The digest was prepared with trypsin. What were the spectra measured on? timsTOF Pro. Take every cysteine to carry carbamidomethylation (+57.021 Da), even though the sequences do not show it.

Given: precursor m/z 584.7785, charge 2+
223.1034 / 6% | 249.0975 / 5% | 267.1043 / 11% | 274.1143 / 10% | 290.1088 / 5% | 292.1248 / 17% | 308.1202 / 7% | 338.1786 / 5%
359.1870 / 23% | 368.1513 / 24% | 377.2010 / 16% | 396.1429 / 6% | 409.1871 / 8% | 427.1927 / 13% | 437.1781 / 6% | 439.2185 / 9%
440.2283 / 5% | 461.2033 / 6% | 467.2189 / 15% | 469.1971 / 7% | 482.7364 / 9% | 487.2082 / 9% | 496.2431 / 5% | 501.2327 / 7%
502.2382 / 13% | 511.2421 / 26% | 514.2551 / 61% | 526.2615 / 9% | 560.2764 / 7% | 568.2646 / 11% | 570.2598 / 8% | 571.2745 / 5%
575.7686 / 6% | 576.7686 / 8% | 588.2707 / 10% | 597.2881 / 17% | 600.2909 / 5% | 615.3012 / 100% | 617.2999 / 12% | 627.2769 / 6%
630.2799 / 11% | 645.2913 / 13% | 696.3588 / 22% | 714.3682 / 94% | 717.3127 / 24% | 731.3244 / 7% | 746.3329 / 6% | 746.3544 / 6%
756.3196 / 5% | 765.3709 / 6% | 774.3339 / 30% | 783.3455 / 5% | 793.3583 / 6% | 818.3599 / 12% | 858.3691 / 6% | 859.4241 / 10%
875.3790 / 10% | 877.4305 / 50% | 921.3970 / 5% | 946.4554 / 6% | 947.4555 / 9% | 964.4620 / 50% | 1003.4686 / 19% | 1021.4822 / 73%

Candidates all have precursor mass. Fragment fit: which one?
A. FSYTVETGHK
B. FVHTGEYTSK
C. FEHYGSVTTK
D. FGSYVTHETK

Candidate D: FGSYVTHETK. How many b and y ions does each candidate match? 3 for A, 2 for B, 4 for C and 13 for D.

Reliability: confident, 99%
Annotation: 267.1043: int HE, 274.1143: b3-H2O, 290.1088: int GSY-H2O, 292.1248: b3, 308.1202: int GSY, 338.1786: int VTH, 359.1870: y3-H2O, 368.1513: int THE, 377.2010: y3, 437.1781: b4-H2O, 439.2185: y7²⁺, 461.2033: b8²⁺, 467.2189: int VTHE, 469.1971: int THET, 482.7364: y8²⁺, 496.2431: y4-H2O, 502.2382: y9-H2O²⁺, 511.2421: y9²⁺, 514.2551: y4, 575.7686: parent-H2O²⁺, 597.2881: y5-H2O, 615.3012: y5, 696.3588: y6-H2O, 714.3682: y6, 859.4241: y7-H2O, 877.4305: y7, 921.3970: b8, 946.4554: y8-H2O, 964.4620: y8, 1003.4686: y9-H2O, 1021.4822: y9